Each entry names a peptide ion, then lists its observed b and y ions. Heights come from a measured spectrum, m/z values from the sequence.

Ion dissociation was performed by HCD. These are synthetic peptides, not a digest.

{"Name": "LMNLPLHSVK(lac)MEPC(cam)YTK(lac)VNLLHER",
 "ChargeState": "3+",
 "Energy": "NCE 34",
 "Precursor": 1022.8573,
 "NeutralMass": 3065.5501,
 "m_z": [175.119, 880.500, 781.432, 359.175, 1181.664, 441.220, 554.305, 1465.754, 1205.671, 1080.616, 245.132, 1344.727, 304.162, 667.389],
 "y": [1.00, 0.94, 0.80, 0.79, 0.60, 0.50, 0.44, 0.40, 0.39, 0.35, 0.35, 0.32, 0.32, 0.24],
 "label": ["y_1", "y_7", "y_6", "b_3", "y_9", "y_3", "y_4", "b_12", "b_10", "y_8", "b_2", "y_10", "y_2", "y_5"]}

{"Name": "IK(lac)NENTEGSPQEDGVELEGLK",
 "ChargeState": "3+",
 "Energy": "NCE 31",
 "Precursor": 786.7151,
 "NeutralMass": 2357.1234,
 "m_z": [657.333, 1088.547, 959.504, 1313.658, 147.113, 844.477, 428.250, 688.388, 317.218, 559.345, 671.336, 314.207, 446.261, 1216.606, 772.384, 386.695, 557.293, 901.426, 523.243, 479.727, 1045.480, 844.405, 608.806, 571.770, 260.197, 958.448, 451.217, 956.942, 1106.516, 544.777, 1457.712, 757.834, 1586.754, 700.320, 1400.690],
 "y": [1.00, 0.37, 0.29, 0.27, 0.26, 0.24, 0.22, 0.21, 0.20, 0.14, 0.14, 0.13, 0.11, 0.10, 0.09, 0.09, 0.06, 0.06, 0.05, 0.03, 0.03, 0.03, 0.02, 0.02, 0.02, 0.02, 0.02, 0.01, 0.01, 0.01, 0.01, 0.01, 0.01, 0.01, 0.01],
 "label": ["y_12++", "y_10", "y_9", "y_12", "y_1", "y_8", "b_3", "y_6", "y_3", "y_5", "b_5", "b_2", "y_4", "y_11", "b_6", "b_6++", "b_4", "b_7", "b_9++", "b_8++", "b_9", "y_16++", "y_11++", "b_10++", "y_2", "b_8", "b_7++", "b_17++", "b_20++", "y_10++", "y_14", "b_13++", "y_15", "b_12++", "y_13"]}

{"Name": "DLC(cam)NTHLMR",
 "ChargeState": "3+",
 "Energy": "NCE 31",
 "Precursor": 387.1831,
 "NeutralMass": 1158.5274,
 "m_z": [466.215, 419.243, 556.302, 175.119, 306.159, 657.350, 386.200, 278.655, 229.118, 329.179, 771.393, 522.758, 389.149, 210.125, 931.424, 741.298, 503.192, 604.240],
 "y": [1.00, 0.38, 0.33, 0.30, 0.29, 0.29, 0.24, 0.24, 0.18, 0.17, 0.10, 0.04, 0.01, 0.01, 0.01, 0.01, 0.01, 0.01],
 "label": ["y_7++", "y_3", "y_4", "y_1", "y_2", "y_5", "y_6++", "y_4++", "b_2", "y_5++", "y_6", "y_8++", "b_3", "y_3++", "y_7", "b_6", "b_4", "b_5"]}

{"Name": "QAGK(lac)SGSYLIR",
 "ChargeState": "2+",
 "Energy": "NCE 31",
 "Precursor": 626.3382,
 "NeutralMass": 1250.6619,
 "m_z": [795.436, 175.119, 1052.573, 708.404, 257.124, 200.103, 651.382, 288.203, 1123.611, 564.350, 995.552, 401.287, 498.280, 426.198, 544.273, 688.326, 1077.557, 562.309],
 "y": [1.00, 0.43, 0.43, 0.38, 0.26, 0.25, 0.13, 0.12, 0.09, 0.08, 0.07, 0.07, 0.05, 0.04, 0.03, 0.01, 0.01, 0.01],
 "label": ["y_7", "y_1", "y_9", "y_6", "b_3", "b_2", "y_5", "y_2", "y_10", "y_4", "y_8", "y_3", "y_8++", "b_8++", "b_5", "b_7", "b_10", "y_10++"]}

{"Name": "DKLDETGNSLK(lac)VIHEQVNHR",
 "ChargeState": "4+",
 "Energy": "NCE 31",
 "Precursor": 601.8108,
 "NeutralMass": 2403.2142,
 "m_z": [666.363, 175.119, 722.905, 460.228, 766.421, 516.770, 566.305, 919.449, 549.297, 782.390, 244.129, 823.442, 312.178, 960.427, 480.717, 1032.533, 511.283, 525.289, 873.395, 426.221, 702.330, 759.352, 851.953, 482.272, 391.699, 902.477, 351.669, 1273.627, 1073.511, 1331.718, 1131.602],
 "y": [1.00, 0.38, 0.36, 0.34, 0.29, 0.26, 0.23, 0.18, 0.15, 0.14, 0.14, 0.08, 0.08, 0.08, 0.08, 0.08, 0.08, 0.07, 0.07, 0.05, 0.05, 0.05, 0.04, 0.03, 0.03, 0.02, 0.01, 0.01, 0.01, 0.01, 0.01],
 "label": ["y_10++", "y_1", "y_11++", "y_7++", "y_12++", "y_8++", "y_9++", "y_7", "y_13+++", "y_6", "b_2", "y_13++", "y_2", "b_9", "b_9++", "y_8", "y_12+++", "y_4", "b_8", "y_3", "b_6", "b_7", "y_14++", "y_11+++", "y_6++", "y_15++", "b_6++", "b_11", "b_10", "y_10", "y_9"]}

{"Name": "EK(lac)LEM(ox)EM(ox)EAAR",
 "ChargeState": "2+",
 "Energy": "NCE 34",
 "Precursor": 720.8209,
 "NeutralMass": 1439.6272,
 "m_z": [175.119, 330.166, 998.392, 1111.476, 869.349, 317.193, 722.314, 246.156, 446.236, 593.271, 443.250, 556.242, 656.300, 435.178],
 "y": [1.00, 0.64, 0.51, 0.40, 0.29, 0.26, 0.26, 0.21, 0.21, 0.16, 0.12, 0.08, 0.08, 0.08],
 "label": ["y_1", "b_2", "y_8", "y_9", "y_7", "y_3", "y_6", "y_2", "y_4", "y_5", "b_3", "y_9++", "y_10++", "y_7++"]}

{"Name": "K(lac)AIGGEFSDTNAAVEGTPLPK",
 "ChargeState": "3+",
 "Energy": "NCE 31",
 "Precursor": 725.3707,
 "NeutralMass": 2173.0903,
 "m_z": [147.113, 272.160, 840.483, 385.245, 244.166, 741.414, 612.372, 700.357, 454.302, 628.330, 911.520, 977.457, 539.756, 866.923, 1192.548, 1334.622, 357.250, 499.287, 838.412, 987.494, 442.266, 862.430, 1078.505, 420.745, 599.327, 1096.600],
 "y": [1.00, 0.59, 0.58, 0.52, 0.45, 0.36, 0.30, 0.26, 0.25, 0.24, 0.23, 0.14, 0.14, 0.11, 0.09, 0.09, 0.08, 0.07, 0.07, 0.06, 0.06, 0.04, 0.04, 0.03, 0.01, 0.01],
 "label": ["y_1", "b_2", "y_8", "b_3", "y_2", "y_7", "y_6", "y_14++", "y_4", "b_6", "y_9", "b_9", "b_10++", "y_17++", "b_11", "b_13", "y_3", "b_5", "y_16++", "y_20++", "b_4", "b_8", "b_10", "y_8++", "y_12++", "y_11"]}